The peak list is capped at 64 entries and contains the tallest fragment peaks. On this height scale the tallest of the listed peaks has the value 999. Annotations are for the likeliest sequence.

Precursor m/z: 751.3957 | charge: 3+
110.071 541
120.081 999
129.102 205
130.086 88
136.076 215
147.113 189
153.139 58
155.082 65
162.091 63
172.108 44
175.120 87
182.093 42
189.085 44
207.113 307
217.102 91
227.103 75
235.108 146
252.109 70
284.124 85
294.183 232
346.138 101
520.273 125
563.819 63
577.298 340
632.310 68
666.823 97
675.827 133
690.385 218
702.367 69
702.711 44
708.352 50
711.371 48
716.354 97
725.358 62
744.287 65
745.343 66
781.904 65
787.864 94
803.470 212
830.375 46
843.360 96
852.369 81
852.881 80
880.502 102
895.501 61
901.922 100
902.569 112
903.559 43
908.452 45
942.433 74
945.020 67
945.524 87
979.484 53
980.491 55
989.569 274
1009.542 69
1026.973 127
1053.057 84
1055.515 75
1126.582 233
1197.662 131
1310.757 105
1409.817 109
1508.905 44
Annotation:
y1	147.113
y2	294.183
y4	520.273
y5	577.298
y6	690.385
y7	803.470
y9	989.569
y10^2	563.819
y11	1197.662
y12	1310.757
y13	1409.817
y14	1508.905
y17^2	880.502
y18^2	945.020
y19^2	1009.542
y20^2	1053.057
b2	235.108
b7	744.287
b8	843.360
b9	942.433
b10	1055.515
b12^2	632.310
b13^2	675.827
b14^2	725.358
b15^2	781.904
y1-H2O	129.102
y1-NH3	130.086
b3-H2O	346.138
b13-H2O^2	666.823
b14-H2O^2	716.354
a2	207.113
internal GP	155.082
internal PE	227.103
internal GGH	252.109
internal GPE	284.124
immonium H	110.071
immonium F	120.081
y18^2 iso1	945.524
Ranking:
#1 FSEEGGHVVLAHSVLLGPEFK (prob. 99%)
Mods: none
Formula: C104H158N26O30
Precursor error: +0.7 ppm
Explained intensity: 74%
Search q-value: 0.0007
From protein: Laminin subunit alpha-3 (LAMA3, Q16787)
Protein's organism: Homo sapiens
Measured neutral mass: 2251.165 Da
Peptide ends: one end was not made by the enzyme
Order taken from the database: G5-H7, P18-E19

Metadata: The origin of the sample is Homo sapiens. Recorded for this sample: material: integrin adhesion complexes from keratinocytes; time: 72 h culture; extract: DTBP-crosslinked integrin adhesion complex isolation, in-gel trypsin digestion. Digestion of the proteins employed trypsin. For these measurements the instrument was Q Exactive HF.